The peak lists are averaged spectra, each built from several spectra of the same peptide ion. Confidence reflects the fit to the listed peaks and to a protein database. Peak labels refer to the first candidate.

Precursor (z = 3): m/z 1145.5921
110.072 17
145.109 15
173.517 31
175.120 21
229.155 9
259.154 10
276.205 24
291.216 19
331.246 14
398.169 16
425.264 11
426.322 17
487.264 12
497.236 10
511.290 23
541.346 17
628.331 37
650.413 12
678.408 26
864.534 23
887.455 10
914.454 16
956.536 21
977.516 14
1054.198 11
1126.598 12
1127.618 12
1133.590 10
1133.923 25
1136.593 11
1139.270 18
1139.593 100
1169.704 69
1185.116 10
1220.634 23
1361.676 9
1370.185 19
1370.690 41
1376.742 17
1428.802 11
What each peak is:
* 110.072 = H immonium
* 145.109 = intact tag
* 175.120 = y1
* 331.246 = a2
* 425.264 = y3
* 541.346 = b4-H2O
* 678.408 = b5-H2O
* 887.455 = y13++
* 914.454 = y7
* 977.516 = b8-H2O
* 1126.598 = y9
* 1127.618 = y9 isotope
* 1136.593 = y17++
* 1139.593 = prec-H2O+++
* 1185.116 = y18++
* 1220.634 = y19++
* 1361.676 = y22-NH3++
* 1370.185 = y22++
* 1370.690 = y11
Call: [iTRAQ4plex]-LTLSHPSDAPQIQEMK[iTRAQ4plex]EDLVSSWEHIR
Assignment confidence: 0.90
Modifications: an iTRAQ 4-plex tag on the N-terminus and an iTRAQ 4-plex tag on K16; Theoretical neutral mass: 3433.7544 Da; Matched intensity: 48%; Bonds covered: 10 of 26

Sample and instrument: Organism of origin: Plasmodium falciparum. Fragmentation | HCD.